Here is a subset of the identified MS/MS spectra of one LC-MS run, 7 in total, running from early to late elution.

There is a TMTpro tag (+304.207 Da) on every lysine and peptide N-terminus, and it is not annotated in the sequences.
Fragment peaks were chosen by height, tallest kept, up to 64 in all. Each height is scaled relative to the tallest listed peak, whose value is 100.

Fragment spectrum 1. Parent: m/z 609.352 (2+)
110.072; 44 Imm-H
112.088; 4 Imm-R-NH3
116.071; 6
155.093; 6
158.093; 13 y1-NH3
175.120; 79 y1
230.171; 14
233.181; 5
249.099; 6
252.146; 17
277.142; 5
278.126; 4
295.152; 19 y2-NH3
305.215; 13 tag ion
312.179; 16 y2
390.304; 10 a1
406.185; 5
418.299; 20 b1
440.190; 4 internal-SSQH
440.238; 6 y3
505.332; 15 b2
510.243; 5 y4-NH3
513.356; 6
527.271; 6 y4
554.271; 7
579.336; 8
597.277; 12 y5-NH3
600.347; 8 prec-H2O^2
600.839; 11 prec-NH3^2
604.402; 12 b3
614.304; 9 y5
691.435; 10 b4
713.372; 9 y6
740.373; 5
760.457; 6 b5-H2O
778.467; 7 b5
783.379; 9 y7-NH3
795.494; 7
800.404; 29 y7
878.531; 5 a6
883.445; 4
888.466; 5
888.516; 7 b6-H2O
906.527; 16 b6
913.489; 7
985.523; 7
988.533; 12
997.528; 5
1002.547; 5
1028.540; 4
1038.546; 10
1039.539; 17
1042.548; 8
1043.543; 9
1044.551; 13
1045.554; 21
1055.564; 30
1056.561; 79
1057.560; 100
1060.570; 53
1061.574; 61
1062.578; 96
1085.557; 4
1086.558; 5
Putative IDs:
- LSVSSQHR [confident]
Intensity explained: 38% | Residues the ladder does not order: none

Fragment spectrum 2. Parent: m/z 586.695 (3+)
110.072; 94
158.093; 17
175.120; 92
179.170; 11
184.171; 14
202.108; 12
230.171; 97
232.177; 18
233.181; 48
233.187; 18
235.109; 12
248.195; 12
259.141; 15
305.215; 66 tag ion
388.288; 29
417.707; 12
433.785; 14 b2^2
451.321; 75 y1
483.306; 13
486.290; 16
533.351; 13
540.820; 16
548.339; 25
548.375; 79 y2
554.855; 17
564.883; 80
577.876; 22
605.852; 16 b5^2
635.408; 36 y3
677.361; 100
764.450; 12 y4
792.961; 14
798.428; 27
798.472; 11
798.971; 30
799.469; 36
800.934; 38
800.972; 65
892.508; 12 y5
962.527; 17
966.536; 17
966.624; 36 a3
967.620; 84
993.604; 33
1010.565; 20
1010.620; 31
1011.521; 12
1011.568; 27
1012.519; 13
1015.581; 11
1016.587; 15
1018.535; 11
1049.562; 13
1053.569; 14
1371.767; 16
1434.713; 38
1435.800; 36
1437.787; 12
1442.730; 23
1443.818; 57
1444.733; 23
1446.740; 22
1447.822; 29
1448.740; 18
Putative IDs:
- KEQESPK [fairly confident]
Intensity explained: 18% | Residues the ladder does not order: K1-E2

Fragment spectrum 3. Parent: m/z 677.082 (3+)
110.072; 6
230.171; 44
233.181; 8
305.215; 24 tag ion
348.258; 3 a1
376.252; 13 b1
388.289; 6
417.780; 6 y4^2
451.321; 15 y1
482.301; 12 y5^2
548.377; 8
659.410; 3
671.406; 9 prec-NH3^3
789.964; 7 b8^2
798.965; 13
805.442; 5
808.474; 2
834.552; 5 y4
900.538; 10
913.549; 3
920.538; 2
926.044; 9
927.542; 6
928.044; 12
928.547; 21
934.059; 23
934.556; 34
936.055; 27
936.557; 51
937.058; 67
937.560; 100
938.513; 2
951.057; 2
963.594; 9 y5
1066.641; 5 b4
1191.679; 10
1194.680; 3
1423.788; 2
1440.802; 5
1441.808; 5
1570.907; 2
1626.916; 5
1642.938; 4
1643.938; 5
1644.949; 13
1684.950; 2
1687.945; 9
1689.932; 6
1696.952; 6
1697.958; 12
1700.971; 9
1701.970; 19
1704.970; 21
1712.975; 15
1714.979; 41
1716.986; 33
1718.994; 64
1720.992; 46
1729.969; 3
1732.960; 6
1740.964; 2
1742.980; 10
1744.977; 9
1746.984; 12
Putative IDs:
- AKEEERLNK [fairly confident]
Intensity explained: 11% | Residues the ladder does not order: K2-E4, R6-N8

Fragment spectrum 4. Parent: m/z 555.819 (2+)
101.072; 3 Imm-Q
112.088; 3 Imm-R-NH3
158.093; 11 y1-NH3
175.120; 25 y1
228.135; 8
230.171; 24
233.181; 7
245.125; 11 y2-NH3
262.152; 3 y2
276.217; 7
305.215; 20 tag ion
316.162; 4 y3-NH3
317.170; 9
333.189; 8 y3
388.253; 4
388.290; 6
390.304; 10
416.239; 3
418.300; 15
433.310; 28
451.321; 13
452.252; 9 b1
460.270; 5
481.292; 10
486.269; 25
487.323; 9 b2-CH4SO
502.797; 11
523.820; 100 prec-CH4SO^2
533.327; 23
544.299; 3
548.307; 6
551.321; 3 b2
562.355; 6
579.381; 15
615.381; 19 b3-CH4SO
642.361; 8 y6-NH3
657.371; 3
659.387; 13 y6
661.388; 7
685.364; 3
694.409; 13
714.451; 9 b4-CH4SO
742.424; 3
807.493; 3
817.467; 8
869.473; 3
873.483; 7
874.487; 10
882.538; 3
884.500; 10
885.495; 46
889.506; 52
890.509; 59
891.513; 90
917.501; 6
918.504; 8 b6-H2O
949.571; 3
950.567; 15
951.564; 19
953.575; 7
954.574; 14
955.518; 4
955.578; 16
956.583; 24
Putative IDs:
- M[+15.9949]VQVASR [fairly confident]
Intensity explained: 29% | Residues the ladder does not order: Q3-V4

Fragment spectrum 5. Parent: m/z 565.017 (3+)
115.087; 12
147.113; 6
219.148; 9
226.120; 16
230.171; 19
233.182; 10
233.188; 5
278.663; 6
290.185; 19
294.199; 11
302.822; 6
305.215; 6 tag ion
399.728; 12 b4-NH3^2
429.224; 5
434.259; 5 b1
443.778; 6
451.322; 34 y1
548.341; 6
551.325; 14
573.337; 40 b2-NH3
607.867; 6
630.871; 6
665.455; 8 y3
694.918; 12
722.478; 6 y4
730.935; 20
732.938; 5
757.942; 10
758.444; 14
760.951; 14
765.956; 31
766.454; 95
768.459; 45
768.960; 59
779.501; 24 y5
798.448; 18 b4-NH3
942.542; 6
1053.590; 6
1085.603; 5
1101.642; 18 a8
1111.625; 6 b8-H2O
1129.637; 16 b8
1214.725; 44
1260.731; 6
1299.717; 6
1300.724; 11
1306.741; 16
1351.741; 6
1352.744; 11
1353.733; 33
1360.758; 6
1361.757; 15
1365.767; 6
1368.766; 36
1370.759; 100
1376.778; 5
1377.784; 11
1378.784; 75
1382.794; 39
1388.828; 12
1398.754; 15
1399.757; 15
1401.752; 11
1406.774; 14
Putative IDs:
- ERPQVGGTIK [fairly confident]
Intensity explained: 17% | Residues the ladder does not order: R2-V5

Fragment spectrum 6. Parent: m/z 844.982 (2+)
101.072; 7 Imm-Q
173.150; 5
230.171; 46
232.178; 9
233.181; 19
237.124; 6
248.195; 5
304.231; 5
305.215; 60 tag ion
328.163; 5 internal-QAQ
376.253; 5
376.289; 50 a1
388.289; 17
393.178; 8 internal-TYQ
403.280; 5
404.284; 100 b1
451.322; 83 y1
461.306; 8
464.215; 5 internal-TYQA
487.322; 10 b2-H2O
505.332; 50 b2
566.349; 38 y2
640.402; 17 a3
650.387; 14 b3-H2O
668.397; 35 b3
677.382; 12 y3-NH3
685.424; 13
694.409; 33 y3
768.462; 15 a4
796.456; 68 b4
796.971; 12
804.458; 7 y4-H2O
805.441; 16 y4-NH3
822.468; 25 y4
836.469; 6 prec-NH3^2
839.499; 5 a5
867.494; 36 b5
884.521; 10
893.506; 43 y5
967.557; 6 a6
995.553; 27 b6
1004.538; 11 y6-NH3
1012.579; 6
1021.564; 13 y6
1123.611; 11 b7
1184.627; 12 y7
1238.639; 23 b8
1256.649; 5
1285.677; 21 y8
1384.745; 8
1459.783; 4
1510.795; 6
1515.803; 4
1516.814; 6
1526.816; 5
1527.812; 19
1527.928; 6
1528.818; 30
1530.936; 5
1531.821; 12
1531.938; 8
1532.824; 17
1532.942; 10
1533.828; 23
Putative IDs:
- VTYQAQQDK [confident]
Intensity explained: 72% | Residues the ladder does not order: none

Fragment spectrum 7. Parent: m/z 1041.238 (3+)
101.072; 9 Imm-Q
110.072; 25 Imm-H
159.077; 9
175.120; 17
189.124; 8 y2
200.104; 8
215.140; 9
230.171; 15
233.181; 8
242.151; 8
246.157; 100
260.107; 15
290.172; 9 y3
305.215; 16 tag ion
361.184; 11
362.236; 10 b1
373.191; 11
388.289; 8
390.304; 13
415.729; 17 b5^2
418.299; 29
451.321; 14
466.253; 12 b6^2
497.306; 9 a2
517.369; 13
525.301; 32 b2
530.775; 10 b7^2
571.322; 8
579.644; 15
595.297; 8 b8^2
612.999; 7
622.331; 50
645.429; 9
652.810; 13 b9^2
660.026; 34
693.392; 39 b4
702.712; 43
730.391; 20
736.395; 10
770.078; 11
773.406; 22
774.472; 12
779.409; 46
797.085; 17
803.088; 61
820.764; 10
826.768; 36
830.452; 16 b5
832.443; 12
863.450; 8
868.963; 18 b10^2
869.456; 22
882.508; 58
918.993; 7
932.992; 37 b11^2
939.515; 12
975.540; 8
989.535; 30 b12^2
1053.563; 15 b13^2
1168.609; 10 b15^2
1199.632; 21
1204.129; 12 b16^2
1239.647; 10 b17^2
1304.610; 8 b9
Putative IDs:
- GYPAHTEEDKQIQTEAAQLLTGL [fairly confident]
Intensity explained: 31% | Residues the ladder does not order: P3-A4, T14-E15, Q18-L20, G22-L23

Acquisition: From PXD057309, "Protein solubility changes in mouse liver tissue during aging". Sample: Mus musculus. Sample conditions: run type: fraction series; material: liver; fraction: 40. The digestion used trypsin. The spectra come from Orbitrap Exploris 480, and fragmentation was by HCD.